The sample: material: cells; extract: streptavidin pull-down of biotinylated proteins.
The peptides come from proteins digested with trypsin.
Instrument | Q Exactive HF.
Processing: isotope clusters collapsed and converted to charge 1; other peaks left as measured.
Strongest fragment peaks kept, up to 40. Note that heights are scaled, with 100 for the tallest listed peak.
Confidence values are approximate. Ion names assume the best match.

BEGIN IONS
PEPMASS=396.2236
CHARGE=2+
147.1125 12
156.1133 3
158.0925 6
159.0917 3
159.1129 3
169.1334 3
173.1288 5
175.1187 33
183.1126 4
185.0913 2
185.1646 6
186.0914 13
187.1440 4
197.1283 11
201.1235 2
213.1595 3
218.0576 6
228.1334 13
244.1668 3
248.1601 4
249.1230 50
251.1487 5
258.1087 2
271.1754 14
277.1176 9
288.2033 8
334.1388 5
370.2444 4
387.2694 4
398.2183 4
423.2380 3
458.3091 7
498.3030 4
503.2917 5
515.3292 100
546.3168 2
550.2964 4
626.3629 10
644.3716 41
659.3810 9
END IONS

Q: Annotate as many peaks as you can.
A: {"515.3292": "y5", "249.1230": "a2", "644.3716": "y6", "175.1187": "y1", "271.1754": "y2-NH3", "228.1334": "internal GAV", "626.3629": "y6-H2O", "277.1176": "b2", "288.2033": "y2", "458.3091": "y4", "158.0925": "y1-NH3", "185.1646": "internal VI-CO", "334.1388": "b3", "387.2694": "y3", "370.2444": "y3-NH3", "498.3030": "y5-NH3", "213.1595": "internal VI", "258.1087": "internal EGA"}

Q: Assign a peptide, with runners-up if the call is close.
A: FEGAVIR (prob. 99%)

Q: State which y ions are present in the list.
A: y1, y2, y3, y4, y5 and y6.

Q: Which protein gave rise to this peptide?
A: Ribosome biogenesis protein BMS1 homolog (BMS1, Q14692), residues 1056 to 1062.